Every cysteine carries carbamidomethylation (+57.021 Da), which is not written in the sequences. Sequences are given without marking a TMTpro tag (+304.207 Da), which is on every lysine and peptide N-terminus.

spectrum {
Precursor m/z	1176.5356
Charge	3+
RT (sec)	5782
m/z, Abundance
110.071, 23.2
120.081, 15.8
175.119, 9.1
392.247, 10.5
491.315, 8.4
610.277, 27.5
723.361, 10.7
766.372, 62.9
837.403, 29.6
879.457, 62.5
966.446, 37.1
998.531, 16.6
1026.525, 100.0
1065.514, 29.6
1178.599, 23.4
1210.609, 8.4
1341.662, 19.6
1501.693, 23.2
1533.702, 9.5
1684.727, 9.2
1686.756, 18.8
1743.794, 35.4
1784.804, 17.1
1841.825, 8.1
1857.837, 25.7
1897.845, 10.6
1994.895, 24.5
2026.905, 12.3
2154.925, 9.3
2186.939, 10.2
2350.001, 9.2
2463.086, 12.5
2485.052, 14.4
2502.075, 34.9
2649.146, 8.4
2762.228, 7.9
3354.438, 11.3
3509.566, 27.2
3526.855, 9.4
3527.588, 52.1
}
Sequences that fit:
1. SVCDLFPSYCHNGGQCYLVENIGAFCR (prob. 99%)
Modifications: only the fixed ones
Formula: C146[13C]7H228N40[15N]2O46S4
Calculated mass: 3526.5851 Da
Cleavages seen: 20 of 26
Protein's organism: Rattus norvegicus
Stretches of unproven order: C3-D4, P7-S8, G14-Q15, G23-C26
Ion assignments:
  175.12 y(1)
  610.28 y(5)
  723.36 y(6)
  837.40 y(7)
  966.45 y(8)
  1065.51 y(9)
  1178.60 y(10)
  1341.66 y(11)
  1501.69 y(12)
  1743.79 y(15)
  1857.84 y(16)
  1994.90 y(17)
  2154.93 y(18)
  2502.08 y(21)
  2649.15 y(22)
  2762.23 y(23)
  392.25 b(1)
  491.32 b(2)
  766.37 b(4)
  879.46 b(5)
  1026.53 b(6)
  1210.61 b(8)
  1533.70 b(10)
  1784.80 b(12)
  1841.83 b(13)
  2026.91 b(15)
  2186.94 b(16)
  2350.00 b(17)
  2463.09 b(18)
  2485.05 y(21)-NH3
  998.53 a(6)
  3527.59 precursor
  110.07 imm H
  120.08 imm F

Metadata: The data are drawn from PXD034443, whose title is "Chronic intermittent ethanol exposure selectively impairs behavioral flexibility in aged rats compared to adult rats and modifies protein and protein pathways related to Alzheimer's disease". Organism of origin: Rattus norvegicus. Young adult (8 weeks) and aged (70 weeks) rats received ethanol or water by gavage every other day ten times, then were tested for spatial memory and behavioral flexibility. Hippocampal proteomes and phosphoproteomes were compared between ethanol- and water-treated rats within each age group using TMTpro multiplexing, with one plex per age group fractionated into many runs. Sample details: material: hippocampus; time: young adult (8 weeks old at start); tmt mix: ethanol gavage and water gavage rats; fraction: 8. Protease used: trypsin. Acquisition was done on Q Exactive HF.